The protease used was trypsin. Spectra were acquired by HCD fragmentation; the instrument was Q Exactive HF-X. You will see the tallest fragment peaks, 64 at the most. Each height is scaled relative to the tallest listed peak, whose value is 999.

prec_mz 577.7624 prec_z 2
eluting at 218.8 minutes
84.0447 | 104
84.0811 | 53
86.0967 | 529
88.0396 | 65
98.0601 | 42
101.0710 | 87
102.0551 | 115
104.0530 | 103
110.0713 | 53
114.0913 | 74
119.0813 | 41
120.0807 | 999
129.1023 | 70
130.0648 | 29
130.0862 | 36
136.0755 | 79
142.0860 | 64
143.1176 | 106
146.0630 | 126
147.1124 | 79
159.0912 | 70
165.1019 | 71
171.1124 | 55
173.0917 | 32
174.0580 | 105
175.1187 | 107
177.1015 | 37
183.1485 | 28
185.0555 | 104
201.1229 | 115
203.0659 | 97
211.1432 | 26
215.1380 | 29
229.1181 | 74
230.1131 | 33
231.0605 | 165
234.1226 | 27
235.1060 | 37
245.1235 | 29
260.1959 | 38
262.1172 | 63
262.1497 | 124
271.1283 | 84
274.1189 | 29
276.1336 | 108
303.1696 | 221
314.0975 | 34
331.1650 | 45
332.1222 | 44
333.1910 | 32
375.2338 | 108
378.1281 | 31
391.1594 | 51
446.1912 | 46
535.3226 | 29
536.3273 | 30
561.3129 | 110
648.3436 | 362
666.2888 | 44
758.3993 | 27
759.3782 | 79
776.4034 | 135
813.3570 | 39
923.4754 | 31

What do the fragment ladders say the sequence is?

For precursor m/z 577.7624 and charge 2+: neutral mass 1153.510 Da.

y ladder as read from the C-terminus, with water plus a proton (19.018) as the base:
y1 147.1124: +128.0946 = K
y2 333.1910: +186.0786 = W
y ion 666.2888: +333.0978 = maybe M(+15.99) + W; order not shown
y ion 813.3570: +147.0682 = F
Going from the last y ion to the whole peptide (MH+): 341.16 = a stretch of undetermined residues

Beginning at a proton (1.007), read the b ions from the N-terminus:
b1 142.0860: +141.0787 = V with the terminal +42.01
b2 271.1283: +129.0423 = E

From b 271.1283, y 813.3570 and the neutral mass: 71.04 = A

What the steps support is (ac)-VEAF<333.0978>WK; they leave the rest open.

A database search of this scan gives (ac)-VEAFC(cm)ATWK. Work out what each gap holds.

C(cm)AT accounts for the 333.0978 gap (calc. 333.099).
The whole peptide comes to 1153.511 Da, against 1153.510 measured.

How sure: very strong
Ions assigned: 84.0447 [E-H2O immonium]; 84.0811 [K-NH3 immonium]; 102.0551 [E immonium]; 114.0913 [a1]; 120.0807 [F immonium]; 129.1023 [y1-H2O]; 130.0862 [y1-NH3]; 142.0860 [b1]; 147.1124 [y1]; 159.0912 [W immonium]; 271.1283 [b2]; 333.1910 [y2]; 666.2888 [y5]; 813.3570 [y6]